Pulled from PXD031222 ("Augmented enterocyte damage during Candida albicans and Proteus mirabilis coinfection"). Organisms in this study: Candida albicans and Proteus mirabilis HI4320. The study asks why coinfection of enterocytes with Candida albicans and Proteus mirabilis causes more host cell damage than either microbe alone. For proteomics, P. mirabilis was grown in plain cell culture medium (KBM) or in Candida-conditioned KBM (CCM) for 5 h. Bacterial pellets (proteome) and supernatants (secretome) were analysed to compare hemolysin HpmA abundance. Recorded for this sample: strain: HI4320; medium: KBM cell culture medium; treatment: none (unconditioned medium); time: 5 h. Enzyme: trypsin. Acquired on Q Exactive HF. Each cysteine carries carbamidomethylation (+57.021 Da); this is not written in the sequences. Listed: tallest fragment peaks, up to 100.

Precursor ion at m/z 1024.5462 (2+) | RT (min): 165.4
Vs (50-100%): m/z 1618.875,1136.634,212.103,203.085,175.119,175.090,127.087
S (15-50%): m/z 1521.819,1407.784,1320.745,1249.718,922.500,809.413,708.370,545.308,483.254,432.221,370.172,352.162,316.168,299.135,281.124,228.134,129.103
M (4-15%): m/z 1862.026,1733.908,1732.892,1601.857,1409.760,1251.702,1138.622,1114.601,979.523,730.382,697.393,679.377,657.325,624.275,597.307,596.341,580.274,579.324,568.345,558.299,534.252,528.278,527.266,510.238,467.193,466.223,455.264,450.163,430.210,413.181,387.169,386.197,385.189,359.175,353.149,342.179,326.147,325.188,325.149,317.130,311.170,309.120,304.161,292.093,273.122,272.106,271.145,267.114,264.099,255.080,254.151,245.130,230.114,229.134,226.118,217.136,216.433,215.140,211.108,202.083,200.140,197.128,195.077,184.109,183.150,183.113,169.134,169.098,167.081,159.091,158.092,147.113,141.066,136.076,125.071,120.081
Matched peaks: [(136.076, "immonium Y"), (158.092, "y1-17"), (175.090, "a2"), (175.119, "y1"), (184.109, "internal-NP-28"), (197.128, "internal-LT-18"), (200.140, "internal-LN-28"), (202.083, "internal-NS"), (203.085, "b2"), (212.103, "internal-NP"), (215.140, "internal-LT"), (217.136, "internal-ML-28"), (228.134, "internal-LN"), (245.130, "internal-ML"), (281.124, "internal-PNS-18"), (299.135, "internal-PNS"), (304.161, "y2"), (316.168, "b3"), (325.188, "internal-LNP"), (326.147, "internal-NPN"), (359.175, "internal-MLN"), (370.172, "internal-PNSA"), (413.181, "b4-17"), (430.210, "b4"), (432.221, "y4"), (483.254, "internal-PNSAL"), (510.238, "b5-17"), (527.266, "b5"), (528.278, "y5-17"), (545.308, "y5"), (596.341, "internal-PNSALL"), (624.275, "b6-17"), (708.370, "y6"), (809.413, "y7"), (922.500, "y8"), (1136.634, "y10"), (1249.718, "y11"), (1320.745, "y12"), (1407.784, "y13"), (1521.819, "y14"), (1601.857, "y15-17"), (1618.875, "y15"), (1732.892, "y16"), (1733.908, "y16 13C")]
Possible peptides:
* AMLNPNSALLTLTYLGAER - 99%
Calculated monoisotopic mass: 2047.0772 Da
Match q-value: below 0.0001
From protein: Enoyl-[acyl-carrier-protein] reductase [NADH] (fabI, B4EWL3)
Taxon: Proteus mirabilis